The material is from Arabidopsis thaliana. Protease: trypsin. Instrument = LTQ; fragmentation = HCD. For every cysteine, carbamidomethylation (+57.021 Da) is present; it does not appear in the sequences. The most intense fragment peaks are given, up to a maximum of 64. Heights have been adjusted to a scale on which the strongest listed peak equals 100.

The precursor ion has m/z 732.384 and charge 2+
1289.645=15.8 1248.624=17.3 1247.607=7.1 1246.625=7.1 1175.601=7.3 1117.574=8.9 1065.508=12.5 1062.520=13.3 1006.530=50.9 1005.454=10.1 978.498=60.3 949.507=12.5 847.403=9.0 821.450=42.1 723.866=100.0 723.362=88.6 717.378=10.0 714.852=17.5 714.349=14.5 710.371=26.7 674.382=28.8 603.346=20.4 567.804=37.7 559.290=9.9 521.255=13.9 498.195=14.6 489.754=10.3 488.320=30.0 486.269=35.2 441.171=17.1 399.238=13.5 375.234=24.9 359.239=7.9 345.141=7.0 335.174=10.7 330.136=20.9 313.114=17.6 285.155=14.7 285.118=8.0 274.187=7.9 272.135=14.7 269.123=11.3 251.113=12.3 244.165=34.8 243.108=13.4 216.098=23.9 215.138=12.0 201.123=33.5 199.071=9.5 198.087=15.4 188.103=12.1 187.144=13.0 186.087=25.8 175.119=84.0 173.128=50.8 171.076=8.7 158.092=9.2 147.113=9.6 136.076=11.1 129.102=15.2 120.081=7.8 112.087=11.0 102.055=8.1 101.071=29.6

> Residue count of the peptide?
The peptide is 12 residues long.

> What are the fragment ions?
{"y1 +R": 175.119, "y8": 978.498, "y8^2": 489.754, "y9^2 +R": 567.804, "b2 +SI": 201.123, "b4 +ER": 486.269, "b9": 1062.520, "b10 +L": 1175.601, "b11 +N": 1289.645, "y1-17": 158.092, "y2-17": 272.135, "y9-17": 1117.574, "y9-17^2": 559.290, "y10-17": 1246.625, "a2": 173.128, "precursor-17^2": 723.866, "int IER": 399.238, "imm(E)": 102.055, "imm(R-17)": 112.087, "imm(Y)": 136.076}

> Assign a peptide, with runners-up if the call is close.
1. SIERPTYTNLNR (confidence 0.99)

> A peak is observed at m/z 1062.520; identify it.
The m/z 1062.520 peak is b9, meaning the first 9 residues (SIERPTYTN), charge 1+.

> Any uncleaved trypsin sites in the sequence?
No, none.